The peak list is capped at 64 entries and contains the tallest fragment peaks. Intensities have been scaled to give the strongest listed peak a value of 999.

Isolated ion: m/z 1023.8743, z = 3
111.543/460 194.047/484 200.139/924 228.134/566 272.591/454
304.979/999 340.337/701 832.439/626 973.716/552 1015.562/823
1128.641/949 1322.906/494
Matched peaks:
* 1128.64 = y11
* 200.14 = a2
* 1015.56 = y10
* 228.13 = b2
Likeliest peptide: NIEEVVTAISNISDQTNLLALNASIEAAR [tentative]
Observed mass: 3068.601 Da

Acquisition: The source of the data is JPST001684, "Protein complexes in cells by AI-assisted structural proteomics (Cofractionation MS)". Sample source (organism): Bacillus subtilis subsp. subtilis str. 168. The sample: strain: 168. Enzymatic digestion was performed using trypsin. The instrument in this experiment was Q Exactive.